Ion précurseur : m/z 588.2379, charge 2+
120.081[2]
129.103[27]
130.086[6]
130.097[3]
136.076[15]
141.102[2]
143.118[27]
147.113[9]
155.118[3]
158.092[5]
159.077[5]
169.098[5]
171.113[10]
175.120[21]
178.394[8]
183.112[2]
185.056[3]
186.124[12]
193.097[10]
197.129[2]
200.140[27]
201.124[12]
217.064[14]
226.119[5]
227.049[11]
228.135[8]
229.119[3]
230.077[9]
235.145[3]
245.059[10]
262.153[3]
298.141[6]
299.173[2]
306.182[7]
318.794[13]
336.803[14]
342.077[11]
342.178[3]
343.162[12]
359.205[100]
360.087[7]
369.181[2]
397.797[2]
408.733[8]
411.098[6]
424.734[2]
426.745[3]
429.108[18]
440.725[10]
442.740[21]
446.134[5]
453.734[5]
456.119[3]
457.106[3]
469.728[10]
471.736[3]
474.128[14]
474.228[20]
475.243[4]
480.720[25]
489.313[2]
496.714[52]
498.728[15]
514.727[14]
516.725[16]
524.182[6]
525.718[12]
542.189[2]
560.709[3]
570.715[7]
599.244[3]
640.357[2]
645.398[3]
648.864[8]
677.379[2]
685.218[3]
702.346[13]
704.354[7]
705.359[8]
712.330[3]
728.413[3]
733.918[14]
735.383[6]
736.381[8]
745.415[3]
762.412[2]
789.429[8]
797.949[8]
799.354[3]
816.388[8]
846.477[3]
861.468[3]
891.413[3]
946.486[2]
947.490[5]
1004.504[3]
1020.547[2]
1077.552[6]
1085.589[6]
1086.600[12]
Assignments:
ion	m/z
y1-NH3	158.09
y1	175.12
a2	217.06
b2-H2O	227.05
b2	245.06
y2	262.15
b3-H2O	342.08
y3-NH3	342.18
y6-NH3++	343.16
y3	359.21
b3	360.09
a4	446.13
b4-H2O	456.12
b4-NH3	457.11
b4	474.13
y4	474.23
y9++	516.73
b6-NH3	685.22
y6	702.35
y7-NH3	799.35
y7	816.39
What it could be:
#1 C[+39.9949]TDNLDDPSR [0.90]
Mods: cyclised carbamidomethylation on C1
Calculated monoisotopic mass: 1174.4561 Da
Cleavages seen: 8 of 9
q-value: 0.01
Order not fixed by the main ion series: L5-D6

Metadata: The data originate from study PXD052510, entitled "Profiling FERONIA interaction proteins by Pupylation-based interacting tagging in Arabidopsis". The material is from Arabidopsis thaliana. Sample details: strain: Col-0; extract: anti-FLAG immunoprecipitation of pupylated proteins. Enzyme: trypsin. Instrument: Orbitrap Fusion Lumos (fragmentation by HCD).